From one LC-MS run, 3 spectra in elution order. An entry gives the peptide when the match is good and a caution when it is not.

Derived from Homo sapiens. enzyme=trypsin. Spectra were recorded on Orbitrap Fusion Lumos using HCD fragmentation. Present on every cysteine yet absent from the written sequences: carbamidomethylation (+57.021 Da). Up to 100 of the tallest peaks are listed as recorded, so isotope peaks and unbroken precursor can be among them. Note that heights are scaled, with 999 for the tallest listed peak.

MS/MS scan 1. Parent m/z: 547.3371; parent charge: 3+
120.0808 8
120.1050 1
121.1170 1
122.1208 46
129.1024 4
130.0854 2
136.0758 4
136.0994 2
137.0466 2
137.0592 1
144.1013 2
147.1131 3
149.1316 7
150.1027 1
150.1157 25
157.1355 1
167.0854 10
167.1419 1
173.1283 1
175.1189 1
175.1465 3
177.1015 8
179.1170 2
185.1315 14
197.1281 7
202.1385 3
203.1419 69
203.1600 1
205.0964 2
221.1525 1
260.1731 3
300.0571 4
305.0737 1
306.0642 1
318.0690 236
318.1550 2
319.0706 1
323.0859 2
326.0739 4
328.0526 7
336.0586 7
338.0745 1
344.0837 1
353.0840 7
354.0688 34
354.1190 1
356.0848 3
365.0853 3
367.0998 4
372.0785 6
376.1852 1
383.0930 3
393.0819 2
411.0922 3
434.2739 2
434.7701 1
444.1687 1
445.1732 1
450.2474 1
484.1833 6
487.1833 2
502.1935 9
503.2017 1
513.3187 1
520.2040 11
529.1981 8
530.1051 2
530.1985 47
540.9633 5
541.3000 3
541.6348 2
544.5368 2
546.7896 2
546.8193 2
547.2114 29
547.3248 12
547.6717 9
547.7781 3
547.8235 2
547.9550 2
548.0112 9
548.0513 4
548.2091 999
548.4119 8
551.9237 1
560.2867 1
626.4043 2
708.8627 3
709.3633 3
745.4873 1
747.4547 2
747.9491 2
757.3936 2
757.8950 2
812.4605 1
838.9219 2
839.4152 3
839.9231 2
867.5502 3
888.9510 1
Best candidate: RGSVLLFPSRPGLLK
Estimated confidence: weak, 60%
Alternative assignments: other (weak, 40%)
Interpreted peaks:
| m/z | ion |
|---|---|
| 147.11 | y1 |
| 867.55 | y8 |
| 434.27 | y8++ |
| 513.32 | b5 |
| 626.40 | b6 |
| 747.45 | b14++ |
| 129.10 | y1-H2O |
| 130.09 | y1-NH3 |
| 120.08 | imm. F |

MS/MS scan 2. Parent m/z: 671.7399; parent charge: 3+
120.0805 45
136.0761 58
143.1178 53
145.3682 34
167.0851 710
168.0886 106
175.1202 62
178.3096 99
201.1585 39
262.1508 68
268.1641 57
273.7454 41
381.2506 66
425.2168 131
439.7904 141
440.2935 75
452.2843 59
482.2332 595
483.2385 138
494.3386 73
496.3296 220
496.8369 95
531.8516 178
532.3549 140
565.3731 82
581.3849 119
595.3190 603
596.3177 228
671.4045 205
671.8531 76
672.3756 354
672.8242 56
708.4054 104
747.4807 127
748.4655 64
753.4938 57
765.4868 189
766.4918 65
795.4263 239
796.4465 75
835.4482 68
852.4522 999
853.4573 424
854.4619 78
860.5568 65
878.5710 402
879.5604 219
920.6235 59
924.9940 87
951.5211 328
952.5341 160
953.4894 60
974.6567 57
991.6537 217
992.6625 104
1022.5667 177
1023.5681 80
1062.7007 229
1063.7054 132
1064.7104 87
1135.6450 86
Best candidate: APVLALSLLLAVGSLIGYSR
Estimated confidence: very strong, 99%
Mods: none
Interpreted peaks:
| m/z | ion |
|---|---|
| 175.12 | y1 |
| 262.15 | y2 |
| 425.22 | y3 |
| 482.23 | y4 |
| 595.32 | y5 |
| 708.41 | y6 |
| 795.43 | y7 |
| 852.45 | y8 |
| 951.52 | y9 |
| 1022.57 | y10 |
| 1135.65 | y11 |
| 268.16 | b3 |
| 381.25 | b4 |
| 452.28 | b5 |
| 565.37 | b6 |
| 765.49 | b8 |
| 878.57 | b9 |
| 991.65 | b10 |
| 1062.70 | b11 |
| 747.48 | b8-H2O |
| 860.56 | b9-H2O |
| 136.08 | imm. Y |
| 483.24 | y4 isotope |
| 596.32 | y5 isotope |
| 766.49 | b8 isotope |
| 853.46 | y8 isotope |
| 854.46 | y8 2nd isotope |
| 992.66 | b10 isotope |
| 1023.57 | y10 isotope |
| 1063.71 | b11 isotope |
| 1064.71 | b11 2nd isotope |

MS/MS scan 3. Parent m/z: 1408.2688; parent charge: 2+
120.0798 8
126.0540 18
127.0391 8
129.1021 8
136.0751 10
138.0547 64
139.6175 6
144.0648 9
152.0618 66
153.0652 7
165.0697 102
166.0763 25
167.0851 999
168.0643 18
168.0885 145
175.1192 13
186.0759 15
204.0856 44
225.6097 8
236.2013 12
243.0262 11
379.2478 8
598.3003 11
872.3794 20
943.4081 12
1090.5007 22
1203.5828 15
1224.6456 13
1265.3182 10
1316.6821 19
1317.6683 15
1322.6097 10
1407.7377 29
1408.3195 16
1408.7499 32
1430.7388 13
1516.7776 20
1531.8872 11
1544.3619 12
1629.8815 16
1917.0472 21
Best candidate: VVGTGTSLALSSLLSLLLFAGMQMYSR
Estimated confidence: strong, 90%
Mods: none
Interpreted peaks:
| m/z | ion |
|---|---|
| 175.12 | y1 |
| 872.38 | y7 |
| 943.41 | y8 |
| 1090.50 | y9 |
| 1203.58 | y10 |
| 1316.68 | y11 |
| 1516.78 | y13 |
| 1629.88 | y14 |
| 1917.05 | y17 |
| 120.08 | imm. F |
| 136.08 | imm. Y |